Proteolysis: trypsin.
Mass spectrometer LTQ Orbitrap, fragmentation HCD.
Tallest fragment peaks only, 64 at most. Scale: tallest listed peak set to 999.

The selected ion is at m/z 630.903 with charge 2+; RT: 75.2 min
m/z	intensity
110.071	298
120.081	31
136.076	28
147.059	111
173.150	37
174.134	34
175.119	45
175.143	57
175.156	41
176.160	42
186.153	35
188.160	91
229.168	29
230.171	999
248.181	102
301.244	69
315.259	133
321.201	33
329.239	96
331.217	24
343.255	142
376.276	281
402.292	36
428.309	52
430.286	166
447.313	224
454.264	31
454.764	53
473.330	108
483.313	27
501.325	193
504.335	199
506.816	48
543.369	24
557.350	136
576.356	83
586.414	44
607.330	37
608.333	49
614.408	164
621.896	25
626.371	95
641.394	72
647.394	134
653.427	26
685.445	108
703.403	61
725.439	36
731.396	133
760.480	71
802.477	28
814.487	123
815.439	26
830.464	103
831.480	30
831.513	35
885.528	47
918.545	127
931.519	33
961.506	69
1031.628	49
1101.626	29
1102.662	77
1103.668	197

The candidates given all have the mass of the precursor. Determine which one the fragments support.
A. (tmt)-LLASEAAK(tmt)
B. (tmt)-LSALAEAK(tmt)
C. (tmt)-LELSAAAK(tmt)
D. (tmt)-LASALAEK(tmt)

Answer B: (tmt)-LSALAEAK(tmt). Matching b and y ions: 8 for A, 14 for B, 6 for C and 8 for D.

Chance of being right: 99%
Assignments: tag ion = 230.171, a1+ = 315.259, b1+ = 343.255, y1+ = 376.276, a2+ = 402.292, b2+ = 430.286, y2+ = 447.313, a3+ = 473.330, b3-H2O+ = 483.313, b3+ = 501.325, y3+ = 576.356, a4+ = 586.414, b4+ = 614.408, prec-H2O++ = 621.896, y4+ = 647.394, b5+ = 685.445, y5+ = 760.480, b6+ = 814.487, y6+ = 831.513, b7+ = 885.528, y7+ = 918.545